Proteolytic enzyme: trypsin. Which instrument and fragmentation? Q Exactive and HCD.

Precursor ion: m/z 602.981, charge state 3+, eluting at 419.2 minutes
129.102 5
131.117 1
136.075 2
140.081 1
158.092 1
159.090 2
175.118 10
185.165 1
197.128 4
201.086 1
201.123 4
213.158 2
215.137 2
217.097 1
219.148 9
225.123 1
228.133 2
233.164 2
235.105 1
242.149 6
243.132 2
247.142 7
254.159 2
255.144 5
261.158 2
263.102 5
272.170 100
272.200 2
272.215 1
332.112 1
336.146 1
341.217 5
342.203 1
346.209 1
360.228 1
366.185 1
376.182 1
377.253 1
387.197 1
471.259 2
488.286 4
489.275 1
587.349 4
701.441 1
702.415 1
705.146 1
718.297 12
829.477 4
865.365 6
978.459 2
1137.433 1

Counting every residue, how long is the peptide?
It has 15 residues.

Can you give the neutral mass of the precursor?
1805.921 Da. Working: subtract the proton mass 1.00728 from the m/z, then multiply by 3.

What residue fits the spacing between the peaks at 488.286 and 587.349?
The spacing comes out at 99.063. That corresponds to valine (V), residue mass 99.068.

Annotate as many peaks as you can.
y1-NH3 (158.092) | y1 (175.118) | int(VL-CO) (185.165) | int(VL) (213.158) | int(LE-CO) (215.137) | a2 (219.148) | int(LE-H2O) (225.123) | int(QV) (228.133) | int(LF-CO) (233.164) | int(FD-CO) (235.105) | int(LQ) (242.149) | int(LE) (243.132) | b2 (247.142) | y2-H2O (254.159) | y2-NH3 (255.144) | int(LF) (261.158) | int(FD) (263.102) | y2 (272.170) | int(VLQ) (341.217) | int(VLE) (342.203) | b3 (360.228) | int(LFD) (376.182) | y3 (387.197) | b4-NH3 (471.259) | b4 (488.286) | b5 (587.349) | y6 (718.297) | b7 (829.477) | y7 (865.365) | y8 (978.459)

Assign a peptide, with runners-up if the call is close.
FVLQVLELFDSEDPR
Confidence in the match: firm, 99%

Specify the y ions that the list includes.
y1, y2, y3, y6, y7 and y8.

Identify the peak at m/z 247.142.
Assignment for m/z 247.142: b2, i.e. the first 2 residues (FV), charge 1+.